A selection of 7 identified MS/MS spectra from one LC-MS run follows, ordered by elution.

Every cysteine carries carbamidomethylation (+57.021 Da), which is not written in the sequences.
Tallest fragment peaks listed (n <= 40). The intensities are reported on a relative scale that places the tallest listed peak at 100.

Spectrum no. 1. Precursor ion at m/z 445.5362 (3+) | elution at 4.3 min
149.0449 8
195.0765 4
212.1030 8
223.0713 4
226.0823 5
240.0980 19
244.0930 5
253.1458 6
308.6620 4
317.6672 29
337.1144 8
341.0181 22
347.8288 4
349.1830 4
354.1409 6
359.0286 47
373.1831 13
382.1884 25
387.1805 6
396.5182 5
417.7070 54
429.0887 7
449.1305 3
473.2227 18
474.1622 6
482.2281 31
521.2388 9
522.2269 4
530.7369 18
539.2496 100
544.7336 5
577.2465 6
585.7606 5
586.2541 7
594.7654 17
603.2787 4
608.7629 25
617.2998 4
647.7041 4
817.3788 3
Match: EQNEAEERSSR
Estimated probability: 99%
What each peak is: y3 349.1830, y4^2 253.1458, y5^2 317.6672, y6^2 382.1884, y7^2 417.7070, y8^2 482.2281, y9^2 539.2496, y10^2 603.2787, y5-NH3 617.2998, y5-H2O^2 308.6620, y6-H2O^2 373.1831, y7-NH3 817.3788, y8-H2O^2 473.2227, y9-NH3^2 530.7369, y10-NH3^2 594.7654, b2-H2O 240.0980, b3-H2O 354.1409, NE-H2O internal 226.0823, NE internal 244.0930

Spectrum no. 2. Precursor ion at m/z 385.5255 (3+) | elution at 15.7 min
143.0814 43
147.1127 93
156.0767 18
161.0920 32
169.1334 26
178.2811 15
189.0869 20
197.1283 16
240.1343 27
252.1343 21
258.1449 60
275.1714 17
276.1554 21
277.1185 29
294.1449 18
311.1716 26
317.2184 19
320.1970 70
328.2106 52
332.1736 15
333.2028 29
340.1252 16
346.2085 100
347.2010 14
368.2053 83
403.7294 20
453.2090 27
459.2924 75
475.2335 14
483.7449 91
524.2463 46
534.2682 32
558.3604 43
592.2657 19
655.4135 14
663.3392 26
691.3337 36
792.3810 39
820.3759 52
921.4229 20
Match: STCQRFVEK
Estimated probability: 99%
What each peak is: y1 147.1127, y2 276.1554, y6^2 403.7294, y7^2 483.7449, y8^2 534.2682, b2 189.0869, y2-H2O 258.1449, y7-NH3^2 475.2335, a2 161.0920, CQRF internal 592.2657
Apparently also in the isolation window: NPVIAQK, charge 2, m/z 385.23; its peaks: y2 275.1714, b3 311.1716, y3 346.2085, y4 459.2924, y5 558.3604, y6 655.4135

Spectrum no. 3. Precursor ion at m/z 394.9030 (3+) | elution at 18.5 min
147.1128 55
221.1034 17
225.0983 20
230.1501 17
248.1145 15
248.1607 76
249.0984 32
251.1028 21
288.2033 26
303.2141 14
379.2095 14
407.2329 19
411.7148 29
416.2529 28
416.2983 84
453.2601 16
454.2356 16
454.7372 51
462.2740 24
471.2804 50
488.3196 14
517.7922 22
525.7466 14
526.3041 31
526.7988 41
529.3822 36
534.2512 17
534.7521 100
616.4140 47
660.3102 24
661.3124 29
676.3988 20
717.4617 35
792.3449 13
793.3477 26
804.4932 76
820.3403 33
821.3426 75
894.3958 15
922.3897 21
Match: LQHSTSILRK
Estimated probability: 99%
What each peak is: y1 147.1128, y2 303.2141, y3 416.2983, y4 529.3822, y5 616.4140, y6 717.4617, y7 804.4932, y8^2 471.2804, b3 379.2095, y8-H2O^2 462.2740, y9-H2O^2 526.3041, y9-NH3^2 526.7988

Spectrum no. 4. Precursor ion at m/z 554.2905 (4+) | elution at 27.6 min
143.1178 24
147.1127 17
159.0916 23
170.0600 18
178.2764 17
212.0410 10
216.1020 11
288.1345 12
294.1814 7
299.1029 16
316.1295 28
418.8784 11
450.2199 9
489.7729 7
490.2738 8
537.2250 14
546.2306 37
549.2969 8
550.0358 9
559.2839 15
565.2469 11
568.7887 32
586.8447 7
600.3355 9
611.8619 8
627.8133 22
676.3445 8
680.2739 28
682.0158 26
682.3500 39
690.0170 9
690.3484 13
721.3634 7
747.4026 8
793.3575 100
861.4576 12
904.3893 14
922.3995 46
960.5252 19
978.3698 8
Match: GINARYVSVHVDNSRDLGNK
Estimated probability: 90%
What each peak is: y1 147.1127, y10^2 559.2839, y11^2 627.8133, y11^3 418.8784, y18^3 682.0158, b8 861.4576, b9 960.5252, b10^2 549.2969, b19^3 690.0170, a2 143.1178, precursor-NH3^4 550.0358, ARYV internal 490.2738, y18^3 13C 682.3500, b19^3 13C 690.3484

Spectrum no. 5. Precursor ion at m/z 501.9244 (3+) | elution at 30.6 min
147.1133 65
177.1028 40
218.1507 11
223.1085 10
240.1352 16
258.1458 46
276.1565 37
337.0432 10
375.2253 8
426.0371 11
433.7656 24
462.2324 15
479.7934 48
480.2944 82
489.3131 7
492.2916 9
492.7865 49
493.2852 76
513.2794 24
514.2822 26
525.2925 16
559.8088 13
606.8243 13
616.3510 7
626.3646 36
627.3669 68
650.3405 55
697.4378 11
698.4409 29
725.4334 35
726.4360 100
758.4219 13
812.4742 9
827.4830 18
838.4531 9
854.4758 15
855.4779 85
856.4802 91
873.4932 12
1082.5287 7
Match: GFSYLNERGYVAK
Estimated probability: 90%
What each peak is: y1 147.1133, y2 218.1507, y9^2 525.2925, y10^2 606.8243, y11^2 650.3405, a2 177.1028

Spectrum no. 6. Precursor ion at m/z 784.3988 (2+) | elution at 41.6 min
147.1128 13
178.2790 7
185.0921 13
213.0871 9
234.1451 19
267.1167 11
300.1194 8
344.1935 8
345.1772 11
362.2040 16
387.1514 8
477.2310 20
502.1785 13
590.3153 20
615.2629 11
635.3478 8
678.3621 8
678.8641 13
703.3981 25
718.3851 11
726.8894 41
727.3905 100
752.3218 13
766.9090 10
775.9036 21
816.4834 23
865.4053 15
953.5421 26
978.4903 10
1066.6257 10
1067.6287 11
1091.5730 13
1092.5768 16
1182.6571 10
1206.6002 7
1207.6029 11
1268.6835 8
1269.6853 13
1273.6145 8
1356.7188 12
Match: DPSSDLHLLLDQSK
Estimated probability: 99%
What each peak is: y1 147.1128, y2 234.1451, y3 362.2040, y4 477.2310, y5 590.3153, y6 703.3981, y7 816.4834, y8 953.5421, y9 1066.6257, y11 1268.6835, y12^2 678.3621, y13^2 726.8894, b2 213.0871, b3 300.1194, b4 387.1514, b5 502.1785, b6 615.2629, b7 752.3218, b8 865.4053, b9 978.4903, b10 1091.5730, b11 1206.6002, y3-H2O 344.1935, y3-NH3 345.1772, a2 185.0921, y12^2 13C 678.8641, y9 13C 1067.6287, b10 13C 1092.5768, b11 13C 1207.6029

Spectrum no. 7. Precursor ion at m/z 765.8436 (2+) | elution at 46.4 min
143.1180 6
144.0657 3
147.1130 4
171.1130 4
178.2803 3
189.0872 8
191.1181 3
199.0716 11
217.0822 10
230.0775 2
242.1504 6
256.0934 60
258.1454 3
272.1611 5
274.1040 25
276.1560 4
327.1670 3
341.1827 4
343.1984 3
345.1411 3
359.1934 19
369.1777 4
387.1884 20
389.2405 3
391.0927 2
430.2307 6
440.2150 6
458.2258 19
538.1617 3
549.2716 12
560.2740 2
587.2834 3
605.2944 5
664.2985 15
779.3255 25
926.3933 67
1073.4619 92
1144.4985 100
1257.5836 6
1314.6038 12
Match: DTGLAFFDDCIEK
Estimated probability: 99%
What each peak is: y1 147.1130, y2 276.1560, y3 389.2405, y4 549.2716, y5 664.2985, y6 779.3255, y7 926.3933, y8 1073.4619, y9 1144.4985, y10 1257.5836, y11 1314.6038, b2 217.0822, b3 274.1040, b4 387.1884, b5 458.2258, b6 605.2944, y2-H2O 258.1454, b2-H2O 199.0716, b3-H2O 256.0934, b4-H2O 369.1777, b5-H2O 440.2150, b6-H2O 587.2834, a2 189.0872, a4 359.1934, a5 430.2307, GL-CO internal 143.1180, GL internal 171.1130, GLA internal 242.1504, TGL internal 272.1611, TGLA internal 343.1984, DDC internal 391.0927, FDDC internal 538.1617

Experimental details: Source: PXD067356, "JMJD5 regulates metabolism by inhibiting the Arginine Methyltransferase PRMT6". The study's record names Homo sapiens and Mus musculus. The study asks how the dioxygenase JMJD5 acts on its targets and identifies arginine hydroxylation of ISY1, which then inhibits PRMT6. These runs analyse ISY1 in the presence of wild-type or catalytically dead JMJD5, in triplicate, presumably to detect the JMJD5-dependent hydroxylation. The sample: genotype: JMJD5 wild type. Proteins were proteolysed with trypsin. The instrument in this experiment was Orbitrap Fusion Lumos; ions were fragmented by HCD.